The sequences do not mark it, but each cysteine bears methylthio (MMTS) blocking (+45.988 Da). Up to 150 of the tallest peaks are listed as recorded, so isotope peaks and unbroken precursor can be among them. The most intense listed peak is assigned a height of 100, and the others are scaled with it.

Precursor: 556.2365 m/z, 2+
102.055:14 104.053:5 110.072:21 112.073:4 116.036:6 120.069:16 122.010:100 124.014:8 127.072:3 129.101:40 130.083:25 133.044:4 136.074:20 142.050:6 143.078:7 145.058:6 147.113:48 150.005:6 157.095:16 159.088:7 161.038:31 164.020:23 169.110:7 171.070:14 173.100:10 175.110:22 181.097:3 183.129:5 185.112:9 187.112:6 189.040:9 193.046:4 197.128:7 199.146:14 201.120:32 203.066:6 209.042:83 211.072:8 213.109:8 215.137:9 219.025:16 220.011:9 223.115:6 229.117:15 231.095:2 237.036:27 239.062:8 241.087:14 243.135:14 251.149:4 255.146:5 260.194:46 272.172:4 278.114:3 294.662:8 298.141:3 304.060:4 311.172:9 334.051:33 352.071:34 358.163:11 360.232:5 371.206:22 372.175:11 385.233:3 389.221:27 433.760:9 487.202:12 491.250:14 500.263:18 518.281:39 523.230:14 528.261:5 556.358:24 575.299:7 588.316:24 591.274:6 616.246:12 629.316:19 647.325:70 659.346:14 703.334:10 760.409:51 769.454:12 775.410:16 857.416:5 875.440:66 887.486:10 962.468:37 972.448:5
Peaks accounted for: y1 at 147.113, y2 at 260.194, y4 at 518.281, y5 at 647.325, y6 at 760.409, y7 at 875.440, y8 at 962.468, b2 at 237.036, y1-H2O at 129.101, y5-H2O at 629.316, b2-H2O at 219.025, b3-H2O at 334.051, a1 at 122.010, a2 at 209.042, internal SD at 203.066, internal LE-CO at 215.137, internal DL at 229.117, internal LE at 243.135, internal DLE at 358.163, internal LEE at 372.175, internal DLEE at 487.202, imm E at 102.055
Peptide: CSDLEEELK
Match confidence: confident
Modifications: only the fixed ones
Theoretical neutral mass: 1110.4573 Da
Precursor mass error: +1.0 ppm
Intensity explained: 51%
Protein match: Tropomyosin 4 (TPM4, A0A8V1AIH7)
Residues: 164-172
Stretches of unproven order: none

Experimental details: The sample derives from Gallus gallus. Sample details: strain: specific-pathogen-free White Leghorn; material: spleen; time: 4 days post-infection. The peptides result from digestion with trypsin. What were the spectra measured on? Q Exactive.